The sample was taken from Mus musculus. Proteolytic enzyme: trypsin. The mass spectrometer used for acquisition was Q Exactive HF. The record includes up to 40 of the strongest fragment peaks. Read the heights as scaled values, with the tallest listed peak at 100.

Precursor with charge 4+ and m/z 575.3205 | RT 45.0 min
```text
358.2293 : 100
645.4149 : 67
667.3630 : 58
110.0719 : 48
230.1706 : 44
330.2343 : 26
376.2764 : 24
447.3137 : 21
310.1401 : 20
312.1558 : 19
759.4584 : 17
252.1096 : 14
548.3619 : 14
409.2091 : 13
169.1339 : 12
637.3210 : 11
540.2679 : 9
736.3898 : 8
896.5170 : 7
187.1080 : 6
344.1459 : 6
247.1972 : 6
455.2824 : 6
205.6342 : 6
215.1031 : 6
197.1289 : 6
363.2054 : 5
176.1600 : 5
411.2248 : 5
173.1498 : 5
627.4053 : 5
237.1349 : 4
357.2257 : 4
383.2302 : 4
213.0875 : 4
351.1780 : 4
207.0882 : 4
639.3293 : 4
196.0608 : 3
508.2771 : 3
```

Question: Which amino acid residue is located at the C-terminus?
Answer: That is lysine (K).

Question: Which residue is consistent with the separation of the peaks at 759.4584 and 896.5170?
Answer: A gap of 137.0586 fits histidine (H), residue mass 137.0589.

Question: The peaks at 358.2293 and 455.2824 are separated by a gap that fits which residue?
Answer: Between the peaks lies a gap of 97.0531, matching proline (P), for which the residue mass is 97.0528.

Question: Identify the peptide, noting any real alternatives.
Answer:
1. (+229.16)-QPPDPPVDVEVHNPTAK(+229.16) [confident]

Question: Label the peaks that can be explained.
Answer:
376.2764,y1
447.3137,y2
548.3619,y3
645.4149,y4
759.4584,y5
896.5170,y6
358.2293,b1
455.2824,b2
667.3630,b4
627.4053,y4-H2O
330.2343,a1
169.1339,internal-PV-CO
187.1080,internal-VD-CO
197.1289,internal-PV
213.0875,internal-PD
215.1031,internal-VD
237.1349,internal-VH
252.1096,internal-HN
310.1401,internal-PPD
312.1558,internal-PVD
344.1459,internal-DVE
351.1780,internal-VHN
409.2091,internal-DPPV
411.2248,internal-PVDV
508.2771,internal-PPVDV
540.2679,internal-PVDVE
637.3210,internal-PPVDVE
110.0719,imm(H)
230.1706,intact tag

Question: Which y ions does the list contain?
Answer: y1, y2, y3, y4, y5 and y6.

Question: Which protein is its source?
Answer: Titin (Ttn, A2ASS6), residues 16367 to 16383.

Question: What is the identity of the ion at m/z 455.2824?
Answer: m/z: 455.2824 | Ion: b2 | Description: the first 2 residues (QP), charge 1+

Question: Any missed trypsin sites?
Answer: Zero.